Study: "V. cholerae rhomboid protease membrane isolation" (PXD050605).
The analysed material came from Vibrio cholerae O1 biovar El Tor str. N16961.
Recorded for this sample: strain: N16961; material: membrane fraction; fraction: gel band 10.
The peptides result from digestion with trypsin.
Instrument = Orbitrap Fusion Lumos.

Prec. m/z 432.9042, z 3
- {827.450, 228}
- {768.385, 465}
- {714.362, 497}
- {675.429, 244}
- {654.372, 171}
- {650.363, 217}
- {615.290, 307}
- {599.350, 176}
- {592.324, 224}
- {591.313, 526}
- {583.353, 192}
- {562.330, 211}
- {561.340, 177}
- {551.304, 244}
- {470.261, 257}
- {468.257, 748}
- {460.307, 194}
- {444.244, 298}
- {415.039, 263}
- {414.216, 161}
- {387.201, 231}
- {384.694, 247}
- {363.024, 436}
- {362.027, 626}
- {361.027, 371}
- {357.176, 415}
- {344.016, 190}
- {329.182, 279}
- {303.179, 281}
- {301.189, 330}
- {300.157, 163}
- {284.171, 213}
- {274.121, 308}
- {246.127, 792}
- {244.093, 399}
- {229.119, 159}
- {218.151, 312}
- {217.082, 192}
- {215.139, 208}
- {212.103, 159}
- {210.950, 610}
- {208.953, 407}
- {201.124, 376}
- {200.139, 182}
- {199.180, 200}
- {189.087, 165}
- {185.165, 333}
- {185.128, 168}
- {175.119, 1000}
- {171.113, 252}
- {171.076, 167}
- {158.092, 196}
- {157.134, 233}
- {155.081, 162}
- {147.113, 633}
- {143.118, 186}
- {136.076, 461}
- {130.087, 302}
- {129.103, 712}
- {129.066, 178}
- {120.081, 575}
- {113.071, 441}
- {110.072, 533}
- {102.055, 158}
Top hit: LGADLIVM[+15.9949]PSHK, confident, 99%
Monoisotopic mass: 1295.6908 Da; Precursor mass error: +0.0 ppm; Explained intensity: 31%; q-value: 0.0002; Stretches of unproven order: L1-G2, A3-D4, P9-S10
Assignments:
y4: 468.257
y1-H2O: 129.103
y1: 147.113
Imm-H: 110.072
y6: 714.362
b4: 357.176
int. GAD: 244.093
y5: 615.290
y1-NH3: 130.087
a4: 329.182
b5: 470.261
b2: 171.113
y7: 827.450
y6-CH4SO: 650.363
y2: 284.171
b6: 583.353
a2: 143.118
int. ADL: 300.157